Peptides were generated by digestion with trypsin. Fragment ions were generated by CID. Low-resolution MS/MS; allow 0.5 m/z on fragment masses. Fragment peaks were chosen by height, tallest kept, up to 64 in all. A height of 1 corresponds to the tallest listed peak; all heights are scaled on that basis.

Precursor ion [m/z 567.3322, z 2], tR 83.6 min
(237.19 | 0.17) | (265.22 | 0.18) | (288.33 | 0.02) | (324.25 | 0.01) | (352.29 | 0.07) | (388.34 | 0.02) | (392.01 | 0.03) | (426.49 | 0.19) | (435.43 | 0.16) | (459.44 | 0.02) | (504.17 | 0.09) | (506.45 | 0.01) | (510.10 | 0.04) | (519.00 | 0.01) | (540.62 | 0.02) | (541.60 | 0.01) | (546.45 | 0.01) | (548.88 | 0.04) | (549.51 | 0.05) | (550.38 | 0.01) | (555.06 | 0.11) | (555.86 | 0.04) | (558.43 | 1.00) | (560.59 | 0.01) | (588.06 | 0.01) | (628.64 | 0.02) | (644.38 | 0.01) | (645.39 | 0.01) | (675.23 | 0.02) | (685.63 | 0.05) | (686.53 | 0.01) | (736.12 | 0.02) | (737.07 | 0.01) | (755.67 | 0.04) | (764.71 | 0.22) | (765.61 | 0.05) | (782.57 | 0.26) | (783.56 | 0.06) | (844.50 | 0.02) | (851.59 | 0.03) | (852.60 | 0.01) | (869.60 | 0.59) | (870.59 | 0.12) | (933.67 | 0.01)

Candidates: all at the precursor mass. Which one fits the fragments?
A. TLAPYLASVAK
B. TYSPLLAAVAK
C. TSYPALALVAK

Option B.

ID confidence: 98%
Peak assignments: 237.19 a2; 265.22 b2; 352.29 b3; 388.34 y4; 392.01 y8^2+; 426.49 y9-H2O^2+; 435.43 y9^2+; 459.44 y5; 558.43 precursor-H2O^2+; 685.63 y7; 686.53 y7 M+1; 782.57 y8; 783.56 y8 M+1; 851.59 y9-H2O; 869.60 y9; 870.59 y9 M+1